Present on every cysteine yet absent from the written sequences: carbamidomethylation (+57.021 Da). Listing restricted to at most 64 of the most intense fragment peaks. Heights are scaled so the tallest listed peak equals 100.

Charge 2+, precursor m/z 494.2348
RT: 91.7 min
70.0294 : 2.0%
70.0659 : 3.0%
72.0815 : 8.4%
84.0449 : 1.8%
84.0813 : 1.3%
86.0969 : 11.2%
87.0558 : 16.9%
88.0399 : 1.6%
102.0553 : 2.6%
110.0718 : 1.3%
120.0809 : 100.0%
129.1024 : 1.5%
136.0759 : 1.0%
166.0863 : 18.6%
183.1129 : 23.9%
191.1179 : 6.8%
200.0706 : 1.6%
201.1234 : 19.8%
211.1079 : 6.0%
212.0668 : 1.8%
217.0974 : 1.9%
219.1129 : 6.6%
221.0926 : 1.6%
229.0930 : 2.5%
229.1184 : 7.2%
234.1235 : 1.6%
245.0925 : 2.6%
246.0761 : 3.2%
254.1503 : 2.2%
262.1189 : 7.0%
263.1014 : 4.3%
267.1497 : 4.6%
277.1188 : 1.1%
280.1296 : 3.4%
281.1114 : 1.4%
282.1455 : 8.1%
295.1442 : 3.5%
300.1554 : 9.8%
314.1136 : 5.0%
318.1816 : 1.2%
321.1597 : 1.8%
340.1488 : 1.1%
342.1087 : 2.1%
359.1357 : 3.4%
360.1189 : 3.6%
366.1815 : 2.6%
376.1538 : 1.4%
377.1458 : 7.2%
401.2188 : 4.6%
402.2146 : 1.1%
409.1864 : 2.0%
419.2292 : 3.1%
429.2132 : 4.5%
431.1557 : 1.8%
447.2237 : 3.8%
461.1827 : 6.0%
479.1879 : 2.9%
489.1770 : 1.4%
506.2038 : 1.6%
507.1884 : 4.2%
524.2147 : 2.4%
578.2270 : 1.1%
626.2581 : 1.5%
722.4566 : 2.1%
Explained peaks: {"166.0863": "y1+ +F", "280.1296": "y2+ +N", "229.1184": "b2+ +EV", "300.1554": "b3+ +A", "447.2237": "b4+ +F", "262.1189": "y2-H2O+", "263.1014": "y2-NH3+", "377.1458": "y3-NH3+", "524.2147": "y4-NH3+", "211.1079": "b2-H2O+", "282.1455": "b3-H2O+", "429.2132": "b4-H2O+", "102.0553": "a1+", "201.1234": "a2+", "419.2292": "a4+", "191.1179": "internal-AF-CO", "219.1129": "internal-AF", "229.0930": "internal-NN", "267.1497": "internal-FF-CO", "295.1442": "internal-FF", "318.1816": "internal-VAF", "366.1815": "internal-AFF", "409.1864": "internal-FFN", "72.0815": "imm. V", "84.0449": "imm. E-H2O", "87.0558": "imm. N", "120.0809": "imm. F"}
Rank 1: EVAFFNNF
Reliability: 0.98
Formula: C48H62N10O13; Calculated mass: 986.4498 Da; Share of listed intensity explained: 70%; Source protein: Serrate RNA effector molecule homolog (SRRT, Q9BXP5); Protein positions: 746-753; Species: Homo sapiens

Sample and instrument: The analysed material came from Homo sapiens. Whole cell lysates pulled down with anti-Flag affinity gel; eluates run on SDS-PAGE, Coomassie-stained, all bands excised and in-gel digested; LC-MS/MS on Q Exactive HF; proteins searched against human UniProt at 1% FDR. Experimental condition: material: cells; extract: anti-Flag immunoprecipitation. Proteins were digested with trypsin. For these measurements the instrument was Q Exactive HF and fragmentation was done by HCD.